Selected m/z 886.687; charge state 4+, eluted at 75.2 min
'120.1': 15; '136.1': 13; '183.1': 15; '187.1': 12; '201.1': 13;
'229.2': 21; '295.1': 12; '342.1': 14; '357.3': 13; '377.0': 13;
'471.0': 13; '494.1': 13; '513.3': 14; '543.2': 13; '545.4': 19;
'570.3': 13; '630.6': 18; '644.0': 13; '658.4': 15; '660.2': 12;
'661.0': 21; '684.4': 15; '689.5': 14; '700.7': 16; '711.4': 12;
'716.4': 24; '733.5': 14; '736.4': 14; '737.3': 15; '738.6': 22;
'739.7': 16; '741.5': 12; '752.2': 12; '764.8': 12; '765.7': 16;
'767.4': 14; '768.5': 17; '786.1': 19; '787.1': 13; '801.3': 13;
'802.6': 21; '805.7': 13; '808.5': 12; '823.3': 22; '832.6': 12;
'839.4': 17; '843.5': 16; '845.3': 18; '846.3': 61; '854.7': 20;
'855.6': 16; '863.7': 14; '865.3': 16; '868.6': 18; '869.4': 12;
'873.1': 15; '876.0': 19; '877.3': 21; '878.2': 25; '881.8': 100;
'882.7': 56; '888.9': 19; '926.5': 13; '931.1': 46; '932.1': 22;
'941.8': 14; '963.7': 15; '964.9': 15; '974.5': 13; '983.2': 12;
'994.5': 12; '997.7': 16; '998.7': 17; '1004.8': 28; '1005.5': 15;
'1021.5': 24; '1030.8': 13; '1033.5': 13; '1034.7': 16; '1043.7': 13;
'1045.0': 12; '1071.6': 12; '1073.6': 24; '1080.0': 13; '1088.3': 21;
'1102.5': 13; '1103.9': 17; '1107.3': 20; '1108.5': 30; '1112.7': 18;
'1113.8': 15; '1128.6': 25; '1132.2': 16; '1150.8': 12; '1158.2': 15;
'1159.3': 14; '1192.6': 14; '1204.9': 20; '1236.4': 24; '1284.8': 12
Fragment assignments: 881.8 y19++; 846.3 y18++; 931.1 y20++; 1108.5 y13-NH3; 786.1 y9 or b8; 1034.7 b20++; 873.1 b9; 1192.6 y24++
Putative peptide: DTSQLLGASSLSNDM[Oxidation]FVASQRPPQGPGAGNLGAGAR, probability 90%
Modifications: oxidation on M15; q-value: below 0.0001; Protein: AP2 domain transcription factor AP2XI-5 (AP2XI5, A0A125YFX0); Species: Toxoplasma gondii; Residues whose order the peaks leave open: D1-S9, S10-S12, N13-F16, S19-Q20, R21-R36

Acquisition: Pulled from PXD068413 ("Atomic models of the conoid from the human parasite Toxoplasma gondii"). Organism(s): Toxoplasma gondii. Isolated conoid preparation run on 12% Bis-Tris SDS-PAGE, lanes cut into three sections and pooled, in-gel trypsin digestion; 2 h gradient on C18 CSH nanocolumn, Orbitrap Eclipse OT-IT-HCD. enzyme=trypsin. The peptides were measured on Orbitrap Eclipse. Fragment tolerance: 0.5 m/z.